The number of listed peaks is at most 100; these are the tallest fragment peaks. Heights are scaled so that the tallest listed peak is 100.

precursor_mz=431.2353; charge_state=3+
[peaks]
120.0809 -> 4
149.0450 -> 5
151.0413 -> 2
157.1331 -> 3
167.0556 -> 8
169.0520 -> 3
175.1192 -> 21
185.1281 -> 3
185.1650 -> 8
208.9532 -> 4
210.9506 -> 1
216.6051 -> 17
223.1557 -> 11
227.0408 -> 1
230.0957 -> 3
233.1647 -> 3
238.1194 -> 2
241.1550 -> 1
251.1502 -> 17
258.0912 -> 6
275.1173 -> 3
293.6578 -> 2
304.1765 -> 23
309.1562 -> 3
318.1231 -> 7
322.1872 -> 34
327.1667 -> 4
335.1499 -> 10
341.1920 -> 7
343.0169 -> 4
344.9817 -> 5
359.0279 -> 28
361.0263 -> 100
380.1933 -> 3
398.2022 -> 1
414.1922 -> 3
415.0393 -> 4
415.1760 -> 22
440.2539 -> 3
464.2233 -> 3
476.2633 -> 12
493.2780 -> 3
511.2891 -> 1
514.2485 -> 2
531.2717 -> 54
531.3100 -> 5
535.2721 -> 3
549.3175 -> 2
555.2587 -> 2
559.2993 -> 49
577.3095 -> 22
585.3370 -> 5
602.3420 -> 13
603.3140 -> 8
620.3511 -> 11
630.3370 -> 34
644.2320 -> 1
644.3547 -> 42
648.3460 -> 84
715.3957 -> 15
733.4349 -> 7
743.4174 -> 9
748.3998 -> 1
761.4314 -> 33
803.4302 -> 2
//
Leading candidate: HIAPGTALVPC(+57.02)R
Estimated confidence: confident, 99%
Also possible: -
Molecular formula: C56H94N18O15S
Precursor error: -2.0 ppm
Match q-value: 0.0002
Observed mass: 1290.684 Da
Peaks accounted for:
  648.3460 b7
  531.2717 y4
  559.2993 b11^2+
  644.3547 y5
  322.1872 b3
  630.3370 b7-H2O
  761.4314 b8
  304.1765 b3-H2O
  415.1760 y3-NH3
  577.3095 b6
  175.1192 y1
  251.1502 b2
  216.6051 y3^2+
  715.3957 y6
  476.2633 b5
  620.3511 a7
  223.1557 a2
  335.1499 y2
  743.4174 b8-H2O
  318.1231 y2-NH3
  733.4349 a8
  258.0912 internal-PC(+57.02)
  327.1667 internal-APGT
  440.2539 internal-PGTAL
  230.0957 internal-PC(+57.02)-CO
  185.1281 internal-IA
  157.1331 internal-IA-CO
  414.1922 y3-H2O
  549.3175 a6
  514.2485 y4-NH3

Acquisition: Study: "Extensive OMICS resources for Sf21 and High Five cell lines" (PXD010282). The study's record names Spodoptera frugiperda and Trichoplusia ni. Sample conditions: strain: High Five; material: cells; extract: tryptic peptides, high pH reversed-phase prefractionated; method: MaxQuant Andromeda peak list, HCD FTMS. The peptides result from digestion with trypsin. Fragment peaks have been charge-reduced to 1+ wherever their charge could be determined.